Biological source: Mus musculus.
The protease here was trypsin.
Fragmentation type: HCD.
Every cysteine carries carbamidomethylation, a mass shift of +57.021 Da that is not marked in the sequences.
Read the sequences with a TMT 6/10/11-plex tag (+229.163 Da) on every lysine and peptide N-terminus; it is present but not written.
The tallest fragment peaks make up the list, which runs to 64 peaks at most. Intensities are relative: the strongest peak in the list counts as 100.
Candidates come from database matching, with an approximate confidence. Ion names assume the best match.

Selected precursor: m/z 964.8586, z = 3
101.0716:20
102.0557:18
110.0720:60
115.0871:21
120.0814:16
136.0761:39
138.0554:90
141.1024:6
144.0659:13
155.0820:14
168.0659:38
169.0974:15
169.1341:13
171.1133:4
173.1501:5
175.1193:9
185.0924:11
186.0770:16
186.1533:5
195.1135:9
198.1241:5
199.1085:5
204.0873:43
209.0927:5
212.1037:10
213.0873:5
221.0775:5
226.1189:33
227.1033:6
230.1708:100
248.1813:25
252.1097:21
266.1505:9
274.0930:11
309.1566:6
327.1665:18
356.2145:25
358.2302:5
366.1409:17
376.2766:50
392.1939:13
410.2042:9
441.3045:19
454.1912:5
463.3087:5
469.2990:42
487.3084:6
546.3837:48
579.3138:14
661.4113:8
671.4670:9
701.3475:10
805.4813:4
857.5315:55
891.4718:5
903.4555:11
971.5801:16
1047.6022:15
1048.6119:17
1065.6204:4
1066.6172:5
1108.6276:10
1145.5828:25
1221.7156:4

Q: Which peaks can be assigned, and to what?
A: 376.28 y1 +K | 546.38 y3 +GI | 661.41 y4 +D | 857.53 y6 +PV | 971.58 y7 +N | 1108.63 y8 +H | 1221.72 y9 +I | 454.19 b2 +GS(+79.97) | 903.46 b7 | 1145.58 b9 +LE | 356.21 b2-H3PO4 | 469.30 b3-H3PO4 | 805.48 b7-H3PO4 | 1047.60 b9-H3PO4 | 266.15 internal-PPA | 309.16 internal-PQT-H2O | 327.17 internal-PQT | 579.31 internal-PPAALE | 101.07 Imm-Q | 102.06 Imm-E | 110.07 Imm-H | 230.17 cleaved tag | 1048.61 b9-H3PO4 iso1

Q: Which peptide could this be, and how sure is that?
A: GS(+79.97)LPPAALEPQTTVIHNPVDGIK - 0.99

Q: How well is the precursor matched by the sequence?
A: The calculated m/z comes out at 964.8594, for an error of -0.8 ppm.